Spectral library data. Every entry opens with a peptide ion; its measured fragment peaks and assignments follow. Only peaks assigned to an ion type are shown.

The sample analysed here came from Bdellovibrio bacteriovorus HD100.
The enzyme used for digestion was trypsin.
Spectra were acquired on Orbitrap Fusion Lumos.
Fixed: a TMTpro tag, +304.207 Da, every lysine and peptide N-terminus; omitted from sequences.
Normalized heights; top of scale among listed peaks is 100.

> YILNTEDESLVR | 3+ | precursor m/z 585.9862
- 175.118	14 [y1]
- 216.098	5 [int. NT]
- 274.187	10 [y2]
- 305.214	8 [intact tag]
- 387.270	6 [y3]
- 440.282	12 [a1]
- 468.276	76 [b1]
- 474.303	24 [y4]
- 553.365	11 [a2]
- 581.360	100 [b2]
- 603.345	30 [y5]
- 700.358	6 [y6-H2O]
- 718.371	54 [y6]
- 808.487	13 [b4]
- 829.400	5 [y7-H2O]
- 847.409	22 [y7]
- 948.460	17 [y8]
- 1044.496	6 [y9-H2O]
- 1045.478	11 [y9-NH3]
- 1062.507	9 [y9]
Estimated confidence: 0.99

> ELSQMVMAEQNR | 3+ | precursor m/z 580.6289
- 272.135	5 [y2-NH3]
- 305.214	8 [intact tag]
- 400.193	6 [y3-NH3]
- 417.219	18 [y3]
- 434.256	41 [b1]
- 546.261	21 [y4]
- 547.339	35 [b2]
- 616.360	29 [b3-H2O]
- 617.299	58 [y5]
- 634.372	27 [b3]
- 734.435	15 [a4]
- 744.419	14 [b4-H2O]
- 748.338	93 [y6]
- 762.430	100 [b4]
- 847.401	37 [y7]
- 865.473	5 [a5]
- 893.470	37 [b5]
- 978.447	18 [y8]
- 992.537	8 [b6]
Estimated confidence: 0.99

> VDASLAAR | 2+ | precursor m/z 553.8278
- 175.119	38 [y1]
- 229.129	9 [y2-NH3]
- 272.161	3 [int. ASL]
- 300.167	7 [y3-NH3]
- 305.214	9 [intact tag]
- 317.193	5 [y3]
- 376.288	4 [a1]
- 404.282	11 [b1]
- 519.309	18 [b2]
- 544.824	12 [prec-H2O++]
- 588.346	100 [y6]
- 590.346	8 [b3]
- 659.368	23 [b4-H2O]
- 677.379	28 [b4]
- 703.372	16 [y7]
- 762.466	5 [a5]
- 772.453	4 [b5-H2O]
- 790.463	17 [b5]
- 861.501	16 [b6]
Estimated confidence: 0.99

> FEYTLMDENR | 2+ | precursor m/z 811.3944
- 272.134	14 [y2-NH3]
- 289.161	51 [y2]
- 305.213	12 [intact tag]
- 400.192	5 [y3-H2O]
- 401.177	7 [y3-NH3]
- 418.203	100 [y3]
- 424.286	12 [a1]
- 452.283	20 [b1]
- 516.205	9 [y4-NH3]
- 533.230	11 [y4]
- 553.328	6 [a2]
- 581.324	23 [b2]
- 664.270	7 [y5]
- 716.390	8 [a3]
- 744.387	17 [b3]
- 777.353	10 [y6]
- 802.392	11 [prec-H2O++]
- 802.880	11 [prec-NH3++]
- 827.424	12 [b4-H2O]
- 845.434	40 [b4]
- 860.386	4 [y7-H2O]
- 878.397	12 [y7]
- 940.510	7 [b5-H2O]
- 958.517	23 [b5]
- 1041.466	35 [y8]
- 1089.558	9 [b6]
- 1152.494	6 [y9-H2O]
- 1170.503	24 [y9]
- 1204.585	25 [b7]
- 1333.624	8 [b8]
Estimated confidence: 0.99

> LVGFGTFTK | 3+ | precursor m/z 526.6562
- 120.080	76 [imm(F)]
- 305.213	11 [intact tag]
- 390.302	14 [a1]
- 418.297	40 [b1]
- 451.319	69 [y1]
- 517.365	35 [b2]
- 552.366	100 [y2]
- 574.387	86 [b3]
- 681.425	8 [y3-H2O]
- 693.461	20 [a4]
- 699.435	30 [y3]
- 721.454	36 [b4]
- 778.476	24 [b5]
- 861.511	18 [b6-H2O]
- 879.523	17 [b6]
Estimated confidence: 0.99

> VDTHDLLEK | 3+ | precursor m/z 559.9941
- 305.215	8 [intact tag]
- 354.142	11 [int. DTH]
- 379.213	16 [b4++]
- 427.721	4 [b5-H2O++]
- 436.726	100 [b5++]
- 451.322	21 [y1]
- 493.269	7 [b6++]
- 519.309	20 [b2]
- 562.354	3 [y2-H2O]
- 580.364	25 [y2]
- 602.347	6 [b3-H2O]
- 620.360	18 [b3]
- 693.447	12 [y3]
- 806.534	8 [y4]
- 872.444	6 [b5]
- 921.557	7 [y5]
Estimated confidence: 0.99